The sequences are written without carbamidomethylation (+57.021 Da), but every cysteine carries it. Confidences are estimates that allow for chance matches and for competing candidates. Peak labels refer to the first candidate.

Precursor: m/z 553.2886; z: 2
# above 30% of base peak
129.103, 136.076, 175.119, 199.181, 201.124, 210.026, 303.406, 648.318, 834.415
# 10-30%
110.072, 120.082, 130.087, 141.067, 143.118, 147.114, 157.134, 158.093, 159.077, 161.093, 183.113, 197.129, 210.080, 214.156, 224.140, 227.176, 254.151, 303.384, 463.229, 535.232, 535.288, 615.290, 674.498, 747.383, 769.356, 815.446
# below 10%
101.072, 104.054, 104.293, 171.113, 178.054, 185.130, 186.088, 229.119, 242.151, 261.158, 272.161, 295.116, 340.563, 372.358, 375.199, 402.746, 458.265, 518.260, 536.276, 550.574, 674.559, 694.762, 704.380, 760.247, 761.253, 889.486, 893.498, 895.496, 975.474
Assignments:
ion	m/z
y1 +K	147.114
y2 +N	261.158
y3 +N	375.199
y4 +C	535.232
y5 +L	648.318
y6 +V	747.383
y7 +S	834.415
b2 +GT	159.077
b3 +L	272.161
b5 +SV	458.265
y1-18	129.103
y1-17	130.087
b2-18	141.067
b3-18	254.151
Leading candidate: GTLSVLCNNK
Estimated confidence: 99%
Modified residues: only the fixed ones | Calculated mass: 1104.5597 Da | Bonds covered: 8 of 9 | Neutral mass: 1104.563 Da | Residues the ladder does not order: G1-T2

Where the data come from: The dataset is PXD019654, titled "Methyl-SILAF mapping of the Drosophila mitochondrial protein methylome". Material from Drosophila melanogaster was analysed. Cleavage enzyme: trypsin. Which fragmentation method? HCD.